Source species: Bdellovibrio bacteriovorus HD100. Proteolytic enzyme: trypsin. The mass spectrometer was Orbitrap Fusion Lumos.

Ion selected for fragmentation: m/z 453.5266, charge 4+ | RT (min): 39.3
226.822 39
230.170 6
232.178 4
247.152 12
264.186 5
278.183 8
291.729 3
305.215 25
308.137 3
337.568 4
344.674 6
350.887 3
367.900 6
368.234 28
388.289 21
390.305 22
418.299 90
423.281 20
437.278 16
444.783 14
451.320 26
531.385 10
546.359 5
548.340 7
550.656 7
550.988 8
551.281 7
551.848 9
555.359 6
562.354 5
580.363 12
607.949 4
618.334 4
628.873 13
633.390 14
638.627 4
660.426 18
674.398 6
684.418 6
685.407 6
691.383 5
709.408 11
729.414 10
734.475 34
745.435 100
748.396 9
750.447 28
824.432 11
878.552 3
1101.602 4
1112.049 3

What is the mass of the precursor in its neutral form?
From (m/z − 1.00728) × 4 we get 1810.077 Da.

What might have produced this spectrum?
1. [TMTpro]-LHK[TMTpro]DEEK[TMTpro] - 99%

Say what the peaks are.
b2²⁺ at 278.183; intact tag at 305.215; b4³⁺ at 368.234; a1 at 390.305; b1 at 418.299; y1 at 451.320; b4²⁺ at 551.848; b2 at 555.359; y2-H2O at 562.354; y2 at 580.363; y5²⁺ at 628.873; y3 at 709.408; y4 at 824.432